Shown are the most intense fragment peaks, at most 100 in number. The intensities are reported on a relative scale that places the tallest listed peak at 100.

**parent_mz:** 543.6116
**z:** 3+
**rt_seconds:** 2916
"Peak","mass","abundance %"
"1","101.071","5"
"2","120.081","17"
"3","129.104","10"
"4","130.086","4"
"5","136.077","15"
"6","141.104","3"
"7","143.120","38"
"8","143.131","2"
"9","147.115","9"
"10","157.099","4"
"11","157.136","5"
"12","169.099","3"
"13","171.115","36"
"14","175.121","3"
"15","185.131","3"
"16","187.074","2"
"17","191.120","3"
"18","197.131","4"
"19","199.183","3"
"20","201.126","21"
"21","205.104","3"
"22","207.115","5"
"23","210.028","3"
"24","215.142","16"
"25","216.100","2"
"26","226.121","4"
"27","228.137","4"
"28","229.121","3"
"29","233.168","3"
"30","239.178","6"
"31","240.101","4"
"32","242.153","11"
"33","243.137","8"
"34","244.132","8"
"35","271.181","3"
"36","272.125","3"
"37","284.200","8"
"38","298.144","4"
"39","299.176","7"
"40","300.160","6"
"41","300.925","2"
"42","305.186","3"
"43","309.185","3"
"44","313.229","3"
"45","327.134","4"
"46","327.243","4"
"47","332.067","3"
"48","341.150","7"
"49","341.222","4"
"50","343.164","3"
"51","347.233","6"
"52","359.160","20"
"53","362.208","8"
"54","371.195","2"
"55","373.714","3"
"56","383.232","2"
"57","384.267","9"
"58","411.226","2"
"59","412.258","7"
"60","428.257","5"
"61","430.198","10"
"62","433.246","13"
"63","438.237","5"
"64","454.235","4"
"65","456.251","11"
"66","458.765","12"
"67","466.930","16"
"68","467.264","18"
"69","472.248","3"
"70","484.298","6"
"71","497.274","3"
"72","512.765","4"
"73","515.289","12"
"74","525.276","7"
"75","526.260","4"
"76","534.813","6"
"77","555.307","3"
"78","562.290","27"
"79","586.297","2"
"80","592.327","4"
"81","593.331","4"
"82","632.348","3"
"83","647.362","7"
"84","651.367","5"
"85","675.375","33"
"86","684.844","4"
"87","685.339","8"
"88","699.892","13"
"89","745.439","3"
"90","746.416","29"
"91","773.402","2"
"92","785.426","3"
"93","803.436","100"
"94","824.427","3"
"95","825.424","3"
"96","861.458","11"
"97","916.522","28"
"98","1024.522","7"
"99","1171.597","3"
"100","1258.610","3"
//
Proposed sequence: IEQSFYDVYHSLK [99%]
PTMs: none | Elemental formula: C76H109N17O23 | Precursor error: +15.2 ppm | Bonds covered: 10 of 12 | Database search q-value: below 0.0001
Explained peaks:
101.071	Imm-Q
120.081	Imm-F
129.104	y(1)-H2O
130.086	y(1)-NH3
136.077	Imm-Y
147.115	y(1)
215.142	a(2)
243.137	b(2)
347.233	y(3)
371.195	b(3)
373.714	y(6) 2+
467.264	y(4)-NH3
484.298	y(4)
512.765	y(8) 2+
586.297	y(9) 2+
647.362	y(5)
684.844	y(11)-H2O 2+
685.339	y(11)-NH3 2+
746.416	y(6)
861.458	y(7)
1024.522	y(8)
1171.597	y(9)
1258.610	y(10)
Probably co-isolated: GLLGAIEAGGTK (2+, m/z 543.82): b(2) 171.115, b(3) 284.200, y(3) 305.186, b(4) 341.222, y(4) 362.208, b(5) 412.258, y(5) 433.246, y(6) 562.290, y(7) 675.375, y(9) 803.436, y(10) 916.522

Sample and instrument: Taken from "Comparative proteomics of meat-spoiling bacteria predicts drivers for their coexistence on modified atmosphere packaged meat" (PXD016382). Sample details: material: bacterial cells; medium: meat simulation medium; time: exponential growth phase. Peptides were generated by digestion with trypsin. Acquired on Q Exactive HF-X with HCD.